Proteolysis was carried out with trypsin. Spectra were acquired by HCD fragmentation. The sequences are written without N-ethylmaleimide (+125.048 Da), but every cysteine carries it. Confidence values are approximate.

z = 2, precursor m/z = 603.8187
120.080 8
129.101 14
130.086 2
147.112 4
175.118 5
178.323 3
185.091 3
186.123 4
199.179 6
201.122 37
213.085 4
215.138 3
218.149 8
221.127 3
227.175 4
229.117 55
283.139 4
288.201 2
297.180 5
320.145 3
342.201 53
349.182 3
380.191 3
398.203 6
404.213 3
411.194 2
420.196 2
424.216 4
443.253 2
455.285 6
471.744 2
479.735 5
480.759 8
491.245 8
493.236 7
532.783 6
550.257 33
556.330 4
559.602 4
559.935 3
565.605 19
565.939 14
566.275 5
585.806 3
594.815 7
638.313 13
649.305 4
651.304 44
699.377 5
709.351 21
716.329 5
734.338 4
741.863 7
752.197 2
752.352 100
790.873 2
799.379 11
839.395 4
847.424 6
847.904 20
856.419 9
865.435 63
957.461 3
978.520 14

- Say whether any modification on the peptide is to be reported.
  None.

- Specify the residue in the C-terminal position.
  The residue is arginine (R).

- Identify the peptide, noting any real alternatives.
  {"DLLLTTGGSSSR": 0.99}

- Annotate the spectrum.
  175.118,y1+
199.179,int LL-CO
201.122,a2+
215.138,int LT
227.175,int LL
229.117,b2+
342.201,b3+
349.182,y3+
424.216,y9-H2O++
455.285,b4+
480.759,y10-H2O++
493.236,y5+
550.257,y6+
556.330,b5+
594.815,precursor-H2O++
651.304,y7+
734.338,y8-H2O+
752.352,y8+
847.424,y9-H2O+
865.435,y9+
978.520,y10+
Looks chimeric with: IPDGKPENTFAFSGEAK/3 at m/z 603.30, with y1+ 147.112, y2+ 218.149, y4+ 404.213, y5+ 491.245, y6+ 638.313, y7+ 709.351, y8+ 856.419, y9+ 957.461